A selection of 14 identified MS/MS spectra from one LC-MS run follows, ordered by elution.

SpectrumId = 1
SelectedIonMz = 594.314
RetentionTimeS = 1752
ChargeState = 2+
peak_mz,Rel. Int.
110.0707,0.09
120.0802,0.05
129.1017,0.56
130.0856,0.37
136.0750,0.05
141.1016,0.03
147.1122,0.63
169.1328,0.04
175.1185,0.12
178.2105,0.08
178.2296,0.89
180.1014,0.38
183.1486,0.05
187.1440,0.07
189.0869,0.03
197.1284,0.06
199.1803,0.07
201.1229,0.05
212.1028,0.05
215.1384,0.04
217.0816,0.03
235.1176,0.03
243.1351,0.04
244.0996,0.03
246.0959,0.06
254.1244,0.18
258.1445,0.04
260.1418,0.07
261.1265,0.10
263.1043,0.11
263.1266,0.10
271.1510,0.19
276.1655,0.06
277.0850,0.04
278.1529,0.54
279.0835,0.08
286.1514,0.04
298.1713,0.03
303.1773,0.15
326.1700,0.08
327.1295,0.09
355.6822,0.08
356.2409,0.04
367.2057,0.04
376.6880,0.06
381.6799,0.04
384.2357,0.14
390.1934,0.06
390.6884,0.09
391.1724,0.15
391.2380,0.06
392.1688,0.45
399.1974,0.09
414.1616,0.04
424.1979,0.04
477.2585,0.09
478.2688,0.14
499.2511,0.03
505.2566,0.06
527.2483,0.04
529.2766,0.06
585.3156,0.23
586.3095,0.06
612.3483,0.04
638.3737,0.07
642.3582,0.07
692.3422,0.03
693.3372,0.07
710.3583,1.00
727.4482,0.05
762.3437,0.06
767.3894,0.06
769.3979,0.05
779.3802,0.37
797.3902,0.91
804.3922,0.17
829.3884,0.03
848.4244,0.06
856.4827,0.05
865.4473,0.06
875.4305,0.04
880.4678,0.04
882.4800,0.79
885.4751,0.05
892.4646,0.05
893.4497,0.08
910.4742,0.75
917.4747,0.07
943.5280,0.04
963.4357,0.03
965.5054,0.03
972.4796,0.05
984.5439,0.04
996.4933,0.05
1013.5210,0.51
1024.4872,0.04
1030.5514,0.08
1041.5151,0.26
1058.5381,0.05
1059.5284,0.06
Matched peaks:
147.1122 → y1+ +K
278.1529 → y2+ +M
391.2380 → y3+ +L
478.2688 → y4+ +S
804.3922 → y7+ +PND
917.4747 → y8+ +L
271.1510 → b2+ +NR
384.2357 → b3+ +L
298.1713 → b5++ +PN
710.3583 → b6+ +D
355.6822 → b6++
797.3902 → b7+ +S
399.1974 → b7++
910.4742 → b8+ +L
1041.5151 → b9+ +M
129.1017 → y1-H2O+
130.0856 → y1-NH3+
260.1418 → y2-H2O+
261.1265 → y2-NH3+
254.1244 → b2-NH3+
367.2057 → b3-NH3+
692.3422 → b6-H2O+
693.3372 → b6-NH3+
779.3802 → b7-H2O+
390.1934 → b7-H2O++
390.6884 → b7-NH3++
892.4646 → b8-H2O+
893.4497 → b8-NH3+
1024.4872 → b9-NH3+
356.2409 → a3+
769.3979 → a7+
882.4800 → a8+
1013.5210 → a9+
201.1229 → internal-SL
212.1028 → internal-PN
327.1295 → internal-PND
414.1616 → internal-PNDS
527.2483 → internal-PNDSL
Proposed sequence: NRLPNDSLMK
Match probability: 99%
PTMs: none
Monoisotopic mass: 1186.6128 Da

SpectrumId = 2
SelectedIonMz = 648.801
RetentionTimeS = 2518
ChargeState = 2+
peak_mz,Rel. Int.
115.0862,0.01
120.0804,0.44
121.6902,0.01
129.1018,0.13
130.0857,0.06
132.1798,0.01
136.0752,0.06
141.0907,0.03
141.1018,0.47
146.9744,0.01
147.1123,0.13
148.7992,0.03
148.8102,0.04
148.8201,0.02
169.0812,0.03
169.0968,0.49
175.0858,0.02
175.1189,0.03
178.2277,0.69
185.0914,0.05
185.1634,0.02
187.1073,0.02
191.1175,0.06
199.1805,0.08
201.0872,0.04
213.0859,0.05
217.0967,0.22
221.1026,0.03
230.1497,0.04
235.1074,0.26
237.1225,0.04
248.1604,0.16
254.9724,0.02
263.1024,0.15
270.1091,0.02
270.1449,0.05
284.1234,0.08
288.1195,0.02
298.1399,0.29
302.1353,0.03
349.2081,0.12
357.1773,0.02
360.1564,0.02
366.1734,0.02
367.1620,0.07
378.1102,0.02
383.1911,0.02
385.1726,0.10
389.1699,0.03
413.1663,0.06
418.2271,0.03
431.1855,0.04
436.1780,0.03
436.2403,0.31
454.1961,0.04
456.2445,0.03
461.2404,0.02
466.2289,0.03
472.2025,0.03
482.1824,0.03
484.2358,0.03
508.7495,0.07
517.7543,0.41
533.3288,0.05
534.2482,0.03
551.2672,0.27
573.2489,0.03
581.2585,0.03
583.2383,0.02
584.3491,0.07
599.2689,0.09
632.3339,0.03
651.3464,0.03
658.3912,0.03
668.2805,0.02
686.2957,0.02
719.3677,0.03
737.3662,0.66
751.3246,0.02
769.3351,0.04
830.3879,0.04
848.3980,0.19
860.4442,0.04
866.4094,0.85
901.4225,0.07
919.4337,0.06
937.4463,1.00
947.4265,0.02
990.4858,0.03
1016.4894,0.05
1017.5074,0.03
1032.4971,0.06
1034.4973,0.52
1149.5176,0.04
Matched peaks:
147.1123 → y1+ +K
248.1604 → y2+ +T
349.2081 → y3+ +T
436.2403 → y4+ +S
551.2672 → y5+ +D
737.3662 → y7+ +SV
866.4094 → y8+ +E
937.4463 → y9+ +A
1034.4973 → y10+ +P
517.7543 → y10++
1149.5176 → y11+ +D
263.1024 → b2+ +FD
360.1564 → b3+ +P
129.1018 → y1-H2O+
130.0857 → y1-NH3+
230.1497 → y2-H2O+
418.2271 → y4-H2O+
848.3980 → y8-H2O+
919.4337 → y9-H2O+
1016.4894 → y10-H2O+
508.7495 → y10-H2O++
235.1074 → a2+
141.1018 → internal-PA-CO
169.0968 → internal-PA
185.0914 → internal-DP-CO
187.1073 → internal-SV
201.0872 → internal-AE
213.0859 → internal-DP
270.1091 → internal-AES-H2O
284.1234 → internal-DPA
288.1195 → internal-AES
298.1399 → internal-PAE
302.1353 → internal-SVD
385.1726 → internal-PAES
413.1663 → internal-DPAE
599.2689 → internal-PAESVD
120.0804 → imm F
Proposed sequence: FDPAESVDSTTK
Match probability: 99%
PTMs: none
Monoisotopic mass: 1295.5881 Da

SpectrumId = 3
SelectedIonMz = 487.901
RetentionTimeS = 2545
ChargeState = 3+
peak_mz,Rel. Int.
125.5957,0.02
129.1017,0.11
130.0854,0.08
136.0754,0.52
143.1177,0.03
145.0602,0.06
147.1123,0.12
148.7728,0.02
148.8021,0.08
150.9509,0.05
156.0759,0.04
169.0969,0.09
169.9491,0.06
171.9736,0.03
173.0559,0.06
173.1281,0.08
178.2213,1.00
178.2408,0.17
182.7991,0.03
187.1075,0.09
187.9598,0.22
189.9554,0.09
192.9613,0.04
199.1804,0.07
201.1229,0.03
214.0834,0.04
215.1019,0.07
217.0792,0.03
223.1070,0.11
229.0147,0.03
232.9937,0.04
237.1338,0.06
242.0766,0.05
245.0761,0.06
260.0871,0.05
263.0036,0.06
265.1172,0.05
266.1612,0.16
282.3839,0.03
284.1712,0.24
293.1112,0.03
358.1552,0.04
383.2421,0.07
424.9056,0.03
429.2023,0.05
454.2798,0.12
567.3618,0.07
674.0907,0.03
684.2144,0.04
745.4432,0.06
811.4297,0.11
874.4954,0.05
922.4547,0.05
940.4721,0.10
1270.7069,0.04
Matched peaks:
147.1123 → y1+ +K
284.1712 → y2+ +H
383.2421 → y3+ +V
454.2798 → y4+ +A
567.3618 → y5+ +L
811.4297 → y7+ +DE
940.4721 → y8+ +E
215.1019 → b2+ +VD
129.1017 → y1-H2O+
130.0854 → y1-NH3+
266.1612 → y2-H2O+
922.4547 → y8-H2O+
187.1075 → a2+
242.0766 → internal-DGS-H2O
260.0871 → internal-DGS
136.0754 → imm Y
Proposed sequence: VDGSYEDELAVHK
Match probability: 99%
PTMs: none
Monoisotopic mass: 1460.6783 Da

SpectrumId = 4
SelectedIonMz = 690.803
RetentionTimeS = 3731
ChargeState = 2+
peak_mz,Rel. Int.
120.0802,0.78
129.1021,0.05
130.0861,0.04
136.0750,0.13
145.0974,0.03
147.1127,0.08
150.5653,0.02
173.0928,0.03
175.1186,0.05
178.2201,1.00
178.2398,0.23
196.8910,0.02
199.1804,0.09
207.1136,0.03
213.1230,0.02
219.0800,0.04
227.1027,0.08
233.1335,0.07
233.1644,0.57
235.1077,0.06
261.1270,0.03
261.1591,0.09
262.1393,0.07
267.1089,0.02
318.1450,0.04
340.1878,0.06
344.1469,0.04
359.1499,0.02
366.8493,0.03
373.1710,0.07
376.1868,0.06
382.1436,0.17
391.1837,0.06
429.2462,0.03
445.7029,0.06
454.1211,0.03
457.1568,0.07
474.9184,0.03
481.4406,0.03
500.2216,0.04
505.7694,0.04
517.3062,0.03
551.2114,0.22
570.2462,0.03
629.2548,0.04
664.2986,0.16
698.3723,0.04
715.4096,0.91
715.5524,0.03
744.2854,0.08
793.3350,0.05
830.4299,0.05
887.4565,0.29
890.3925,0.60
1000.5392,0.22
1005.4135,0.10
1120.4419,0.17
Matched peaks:
147.1127 → y1+ +K
262.1393 → y2+ +D
391.1837 → y3+ +E
551.2114 → y4+ +C(cam)
664.2986 → y5+ +L
793.3350 → y6+ +E
890.3925 → y7+ +P
445.7029 → y7++
1005.4135 → y8+ +D
1120.4419 → y9+ +D
261.1591 → b2+ +FL
376.1868 → b3+ +D
129.1021 → y1-H2O+
130.0861 → y1-NH3+
373.1710 → y3-H2O+
233.1644 → a2+
227.1027 → internal-PE
340.1878 → internal-PEL
344.1469 → internal-LDD
457.1568 → internal-DDPE
629.2548 → internal-PELC(cam)E
744.2854 → internal-PELC(cam)ED
120.0802 → imm F
Proposed sequence: FLDDPELC(cam)EDK
Match probability: 99%
PTMs: carbamidomethylation on C8
Monoisotopic mass: 1379.5915 Da

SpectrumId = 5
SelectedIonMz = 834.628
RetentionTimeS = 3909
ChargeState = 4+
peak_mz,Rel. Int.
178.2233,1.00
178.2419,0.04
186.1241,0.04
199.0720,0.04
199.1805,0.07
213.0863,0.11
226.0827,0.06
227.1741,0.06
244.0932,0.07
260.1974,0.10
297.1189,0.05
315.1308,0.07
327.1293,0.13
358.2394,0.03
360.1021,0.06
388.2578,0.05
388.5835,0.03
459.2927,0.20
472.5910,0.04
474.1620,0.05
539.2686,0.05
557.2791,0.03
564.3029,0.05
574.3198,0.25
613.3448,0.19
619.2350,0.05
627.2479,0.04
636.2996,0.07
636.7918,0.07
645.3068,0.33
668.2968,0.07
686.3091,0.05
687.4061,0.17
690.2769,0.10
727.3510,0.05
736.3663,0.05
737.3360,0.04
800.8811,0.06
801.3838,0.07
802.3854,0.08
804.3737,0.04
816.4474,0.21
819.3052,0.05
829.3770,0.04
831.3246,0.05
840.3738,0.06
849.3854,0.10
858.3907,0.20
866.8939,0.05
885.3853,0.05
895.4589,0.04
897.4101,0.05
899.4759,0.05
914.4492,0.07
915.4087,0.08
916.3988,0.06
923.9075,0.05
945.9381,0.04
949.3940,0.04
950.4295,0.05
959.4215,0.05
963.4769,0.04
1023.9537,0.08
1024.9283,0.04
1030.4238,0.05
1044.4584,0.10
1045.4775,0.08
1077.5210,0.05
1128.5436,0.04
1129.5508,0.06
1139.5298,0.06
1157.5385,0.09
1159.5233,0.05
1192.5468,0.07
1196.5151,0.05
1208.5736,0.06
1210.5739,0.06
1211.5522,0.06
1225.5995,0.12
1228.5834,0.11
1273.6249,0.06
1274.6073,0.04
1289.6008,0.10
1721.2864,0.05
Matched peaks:
260.1974 → y2+ +IK
388.2578 → y3+ +Q
459.2927 → y4+ +A
574.3198 → y5+ +D
687.4061 → y6+ +I
816.4474 → y7+ +E
963.4769 → y8+ +M(ox)
1077.5210 → y9+ +N
539.2686 → y9++
1192.5468 → y10+ +D
1289.6008 → y11+ +P
645.3068 → y11++
244.0932 → b2+ +EN
315.1308 → b3+ +A
686.3091 → b7+
915.4087 → b9+ +TQ
1044.4584 → b10+ +E
1157.5385 → b11+ +L
1228.5834 → b12+ +A
736.3663 → b14++ +KD
800.8811 → b15++ +E
858.3907 → b16++ +D
923.9075 → b17++ +M
959.4215 → b18++ +A
1023.9537 → b19++ +E
1225.5995 → y11-CH4SO+
636.2996 → y11-H2O++
636.7918 → y11-NH3++
226.0827 → b2-H2O+
297.1189 → b3-H2O+
668.2968 → b7-H2O+
897.4101 → b9-H2O+
1139.5298 → b11-H2O+
1210.5739 → b12-H2O+
1211.5522 → b12-NH3+
727.3510 → b14-H2O++
849.3854 → b16-H2O++
950.4295 → b18-H2O++
1129.5508 → a11+
186.1241 → internal-GK
213.0863 → internal-PD
327.1293 → internal-PDN
360.1021 → internal-DED
801.3838 → b15++ isotope
Proposed sequence: ENAGGKETQELAKDEDMAEPDNM(ox)EIDAQIK
Match probability: 99%
PTMs: oxidation on M23
Monoisotopic mass: 3334.4817 Da

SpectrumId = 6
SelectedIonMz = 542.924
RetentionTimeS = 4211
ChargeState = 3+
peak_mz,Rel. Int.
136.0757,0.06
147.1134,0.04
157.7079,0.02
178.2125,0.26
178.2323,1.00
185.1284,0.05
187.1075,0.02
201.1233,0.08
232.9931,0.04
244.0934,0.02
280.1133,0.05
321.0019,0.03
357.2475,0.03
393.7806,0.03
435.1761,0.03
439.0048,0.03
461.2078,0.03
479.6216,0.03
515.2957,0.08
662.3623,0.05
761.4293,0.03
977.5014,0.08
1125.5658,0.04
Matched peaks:
147.1134 → y1+ +K
515.2957 → y4+ +PDR
662.3623 → y5+ +F
761.4293 → y6+ +V
977.5014 → y8+ +SE
244.0934 → b3+ +AGD
Proposed sequence: AGDVC(cam)FSEVFPDRK
Match probability: 90%
PTMs: carbamidomethylation on C5
Monoisotopic mass: 1625.7508 Da

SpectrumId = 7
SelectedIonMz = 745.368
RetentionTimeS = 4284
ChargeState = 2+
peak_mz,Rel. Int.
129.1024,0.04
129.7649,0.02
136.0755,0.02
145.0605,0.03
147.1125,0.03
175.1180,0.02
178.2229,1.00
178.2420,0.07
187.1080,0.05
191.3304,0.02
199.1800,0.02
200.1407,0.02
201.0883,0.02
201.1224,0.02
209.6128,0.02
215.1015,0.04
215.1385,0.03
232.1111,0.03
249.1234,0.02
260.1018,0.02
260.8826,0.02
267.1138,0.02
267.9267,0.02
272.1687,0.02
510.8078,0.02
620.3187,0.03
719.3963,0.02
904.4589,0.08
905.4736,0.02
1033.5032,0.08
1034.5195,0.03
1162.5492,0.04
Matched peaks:
175.1180 → y1+ +R
272.1687 → y2+ +P
620.3187 → y5+ +SNF
904.4589 → y8+ +GQV
1033.5032 → y9+ +E
1162.5492 → y10+ +E
215.1015 → b2+ +DV
187.1080 → a2+
Proposed sequence: DVLEEGQVSNFPR
Match probability: 99%
PTMs: none
Monoisotopic mass: 1488.7209 Da

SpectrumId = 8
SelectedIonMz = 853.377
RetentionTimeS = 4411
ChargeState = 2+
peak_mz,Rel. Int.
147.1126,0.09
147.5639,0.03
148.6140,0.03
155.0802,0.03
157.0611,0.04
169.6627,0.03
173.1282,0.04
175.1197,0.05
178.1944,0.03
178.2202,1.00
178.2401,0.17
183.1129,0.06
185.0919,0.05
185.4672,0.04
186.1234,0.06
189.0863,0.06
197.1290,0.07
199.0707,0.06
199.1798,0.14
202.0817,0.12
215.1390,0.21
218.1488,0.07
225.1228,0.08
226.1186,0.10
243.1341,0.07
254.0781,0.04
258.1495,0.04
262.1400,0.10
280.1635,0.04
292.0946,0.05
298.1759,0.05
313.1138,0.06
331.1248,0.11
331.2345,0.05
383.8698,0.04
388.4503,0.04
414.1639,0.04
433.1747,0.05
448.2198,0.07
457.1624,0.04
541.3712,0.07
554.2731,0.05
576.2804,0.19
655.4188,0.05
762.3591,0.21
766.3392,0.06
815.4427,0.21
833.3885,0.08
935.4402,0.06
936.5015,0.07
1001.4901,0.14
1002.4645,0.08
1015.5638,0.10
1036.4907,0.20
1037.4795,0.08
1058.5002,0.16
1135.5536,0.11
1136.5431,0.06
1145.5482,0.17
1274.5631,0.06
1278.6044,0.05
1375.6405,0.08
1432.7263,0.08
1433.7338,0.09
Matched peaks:
147.1126 → y1+ +K
262.1400 → y2+ +D
448.2198 → y3+ +W
576.2804 → y5+ +GA
762.3591 → y6+ +W
833.3885 → y7+ +A
1001.4901 → y9+ +PA
1058.5002 → y10+ +G
1145.5482 → y11+ +S
1274.5631 → y12+ +E
1375.6405 → y13+ +T
202.0817 → b2+ +NS
331.1248 → b3+ +E
313.1138 → b3-H2O+
414.1639 → b4-H2O+
226.1186 → internal-GPA
554.2731 → internal-PAAWGA
Proposed sequence: NSETESGPAAWGAWDK
Match probability: 99%
PTMs: none
Monoisotopic mass: 1704.7380 Da

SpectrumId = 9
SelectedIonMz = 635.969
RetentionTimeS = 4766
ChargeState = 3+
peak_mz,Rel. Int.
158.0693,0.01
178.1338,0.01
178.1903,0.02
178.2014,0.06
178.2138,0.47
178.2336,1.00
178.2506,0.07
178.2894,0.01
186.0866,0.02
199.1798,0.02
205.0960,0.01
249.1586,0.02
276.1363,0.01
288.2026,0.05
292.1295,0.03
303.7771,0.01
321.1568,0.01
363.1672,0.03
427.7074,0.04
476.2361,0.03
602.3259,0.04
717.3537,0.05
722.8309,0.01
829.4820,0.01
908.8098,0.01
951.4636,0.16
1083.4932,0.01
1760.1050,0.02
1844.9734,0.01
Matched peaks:
288.2026 → y2+ +IR
602.3259 → y6+
717.3537 → y7+ +D
427.7074 → y8++ +H
951.4636 → y9+ +P
476.2361 → y9++
722.8309 → y14++
186.0866 → b3+ +GGA
Proposed sequence: GGAYLSGFAMPHDGAGEIR
Match probability: 90%
PTMs: none
Monoisotopic mass: 1904.8839 Da

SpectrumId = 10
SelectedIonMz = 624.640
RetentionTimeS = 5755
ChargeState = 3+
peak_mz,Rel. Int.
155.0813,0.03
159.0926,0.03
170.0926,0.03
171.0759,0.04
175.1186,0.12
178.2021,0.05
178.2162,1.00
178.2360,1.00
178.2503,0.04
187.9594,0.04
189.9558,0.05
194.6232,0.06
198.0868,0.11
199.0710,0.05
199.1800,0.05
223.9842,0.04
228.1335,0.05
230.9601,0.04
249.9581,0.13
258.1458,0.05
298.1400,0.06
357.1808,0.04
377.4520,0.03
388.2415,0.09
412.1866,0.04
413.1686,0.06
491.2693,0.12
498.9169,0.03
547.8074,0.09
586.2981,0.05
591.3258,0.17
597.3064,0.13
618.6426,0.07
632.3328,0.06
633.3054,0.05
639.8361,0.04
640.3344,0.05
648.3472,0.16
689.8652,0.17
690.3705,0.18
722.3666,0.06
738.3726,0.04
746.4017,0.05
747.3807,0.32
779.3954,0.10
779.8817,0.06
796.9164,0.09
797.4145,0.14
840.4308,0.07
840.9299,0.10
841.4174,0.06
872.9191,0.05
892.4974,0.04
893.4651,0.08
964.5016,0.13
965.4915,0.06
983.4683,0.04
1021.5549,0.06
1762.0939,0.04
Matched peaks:
175.1186 → y1+ +R
388.2415 → y3+ +GR
194.6232 → y3++
491.2693 → y8++
547.8074 → y9++ +I
591.3258 → y10++ +S
648.3472 → y11++ +N
632.3328 → y5-H2O+
633.3054 → y5-NH3+
746.4017 → y6-NH3+
893.4651 → y7-NH3+
964.5016 → y8-NH3+
639.8361 → y11-NH3++
198.0868 → b2-H2O+
199.0710 → b2-NH3+
298.1400 → b3-NH3+
412.1866 → b4-H2O+
413.1686 → b4-NH3+
618.6426 → p-H2O+++
640.3344 → y11-NH3++ isotope
Proposed sequence: QSVDM(ox)NSIAFLFDGRR
Match probability: 90%
PTMs: oxidation on M5
Monoisotopic mass: 1870.8996 Da

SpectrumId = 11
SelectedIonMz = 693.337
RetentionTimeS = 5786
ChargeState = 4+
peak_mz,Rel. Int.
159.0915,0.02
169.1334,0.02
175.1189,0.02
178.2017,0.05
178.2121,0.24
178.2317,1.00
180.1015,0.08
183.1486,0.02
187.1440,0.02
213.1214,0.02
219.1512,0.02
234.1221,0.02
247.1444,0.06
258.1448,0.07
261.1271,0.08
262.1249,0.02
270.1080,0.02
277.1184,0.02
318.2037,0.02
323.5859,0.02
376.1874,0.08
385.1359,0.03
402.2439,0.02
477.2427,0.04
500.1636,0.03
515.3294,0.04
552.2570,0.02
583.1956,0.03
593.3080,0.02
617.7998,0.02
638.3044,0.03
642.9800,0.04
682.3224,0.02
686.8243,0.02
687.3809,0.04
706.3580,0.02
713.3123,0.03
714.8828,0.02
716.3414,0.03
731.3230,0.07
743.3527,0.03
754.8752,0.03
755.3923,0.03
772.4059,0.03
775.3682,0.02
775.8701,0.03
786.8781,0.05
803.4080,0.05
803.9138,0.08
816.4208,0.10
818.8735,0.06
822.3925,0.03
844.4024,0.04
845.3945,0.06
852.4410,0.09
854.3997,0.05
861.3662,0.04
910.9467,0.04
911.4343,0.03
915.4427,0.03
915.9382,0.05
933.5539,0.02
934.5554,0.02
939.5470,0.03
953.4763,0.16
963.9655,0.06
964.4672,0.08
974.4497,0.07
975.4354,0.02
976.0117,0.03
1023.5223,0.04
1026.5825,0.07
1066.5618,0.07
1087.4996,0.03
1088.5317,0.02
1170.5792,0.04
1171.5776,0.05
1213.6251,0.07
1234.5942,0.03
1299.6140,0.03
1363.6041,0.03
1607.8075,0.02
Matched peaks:
175.1189 → y1+ +R
402.2439 → y4+ +LGG
515.3294 → y5+ +I
687.3809 → y7+ +GD
816.4208 → y8+ +E
953.4763 → y9+ +H
477.2427 → y9++
1066.5618 → y10+ +I
1213.6251 → y11+ +F
915.4427 → y17++
963.9655 → y18++ +P
642.9800 → y18+++
731.3230 → b7+
844.4024 → b8+ +I
713.3123 → b7-H2O+
915.9382 → y17++ isotope
964.4672 → y18++ isotope
Proposed sequence: TDKPDSSIPGDDDTLFIHEGDILGGR
Match probability: 90%
PTMs: none
Monoisotopic mass: 2769.3093 Da

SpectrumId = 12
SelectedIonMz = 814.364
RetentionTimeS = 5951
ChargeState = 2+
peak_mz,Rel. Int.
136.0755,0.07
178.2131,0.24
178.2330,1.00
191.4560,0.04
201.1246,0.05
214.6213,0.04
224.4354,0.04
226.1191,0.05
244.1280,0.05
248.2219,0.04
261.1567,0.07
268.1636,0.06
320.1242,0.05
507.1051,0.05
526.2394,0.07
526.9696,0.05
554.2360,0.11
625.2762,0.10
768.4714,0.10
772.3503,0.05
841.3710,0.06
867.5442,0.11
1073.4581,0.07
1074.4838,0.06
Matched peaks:
261.1567 → y2+ +NK
1074.4838 → y9+
554.2360 → b5+
625.2762 → b6+ +A
772.3503 → b7+ +F
244.1280 → y2-NH3+
841.3710 → b8-H2O+
1073.4581 → b10-H2O+
526.2394 → a5+
Proposed sequence: (pyro)-QGFTHAFSMTFENK
Match probability: 90%
PTMs: cyclisation to pyroglutamate on the N-terminus
Monoisotopic mass: 1626.7137 Da

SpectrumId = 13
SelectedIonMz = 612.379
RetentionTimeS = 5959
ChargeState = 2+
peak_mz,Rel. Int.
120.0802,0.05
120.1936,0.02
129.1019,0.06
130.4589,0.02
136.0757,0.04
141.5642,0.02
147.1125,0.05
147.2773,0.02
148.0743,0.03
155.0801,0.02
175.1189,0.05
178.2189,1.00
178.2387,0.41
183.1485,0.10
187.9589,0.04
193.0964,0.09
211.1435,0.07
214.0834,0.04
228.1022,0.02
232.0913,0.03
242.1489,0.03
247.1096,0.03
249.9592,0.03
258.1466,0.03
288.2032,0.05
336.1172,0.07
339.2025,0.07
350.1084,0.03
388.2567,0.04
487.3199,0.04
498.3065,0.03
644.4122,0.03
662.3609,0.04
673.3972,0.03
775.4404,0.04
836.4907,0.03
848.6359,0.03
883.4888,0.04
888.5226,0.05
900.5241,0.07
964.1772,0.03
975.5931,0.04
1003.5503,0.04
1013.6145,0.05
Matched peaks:
147.1125 → y1+ +K
388.2567 → y3+ +IQ
487.3199 → y4+ +V
673.3972 → y5+ +W
900.5241 → y7+ +QV
1013.6145 → y8+ +L
211.1435 → b2+ +IP
836.4907 → b7+
129.1019 → y1-H2O+
258.1466 → y2-NH3+
883.4888 → y7-NH3+
183.1485 → a2+
Proposed sequence: IPLQVWVIQK
Match probability: 99%
PTMs: none
Monoisotopic mass: 1222.7438 Da

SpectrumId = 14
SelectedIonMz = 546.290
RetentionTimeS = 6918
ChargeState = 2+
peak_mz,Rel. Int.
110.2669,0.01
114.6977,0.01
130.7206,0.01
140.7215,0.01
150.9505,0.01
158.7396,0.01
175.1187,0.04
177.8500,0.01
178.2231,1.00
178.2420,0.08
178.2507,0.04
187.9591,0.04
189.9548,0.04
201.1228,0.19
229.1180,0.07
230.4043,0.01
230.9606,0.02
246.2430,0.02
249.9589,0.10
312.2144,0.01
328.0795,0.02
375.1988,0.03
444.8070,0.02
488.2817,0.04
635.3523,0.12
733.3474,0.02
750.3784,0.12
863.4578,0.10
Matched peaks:
175.1187 → y1+ +R
375.1988 → y3+ +AE
488.2817 → y4+ +L
635.3523 → y5+ +F
750.3784 → y6+ +D
863.4578 → y7+ +I
229.1180 → b2+ +DI
733.3474 → y6-NH3+
201.1228 → a2+
Proposed sequence: DIIDFLAER
Match probability: 99%
PTMs: none
Monoisotopic mass: 1090.5659 Da

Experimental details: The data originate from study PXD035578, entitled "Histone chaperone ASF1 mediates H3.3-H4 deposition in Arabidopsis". Sample from Arabidopsis thaliana. The study asks whether the Arabidopsis histone chaperone ASF1 works with the HIRA (H3.3) or CAF-1 (H3.1) deposition pathway. Immunoprecipitation-mass spectrometry of tagged ASF1A and ASF1B from inflorescences identified interacting proteins, alongside genetic, chromatin and transcriptomic analyses of asf1 mutants. The sample: strain: Col-0; method: IP-MS, 140 min gradient, Orbitrap. The peptides come from proteins digested with trypsin. Spectra were acquired by HCD fragmentation.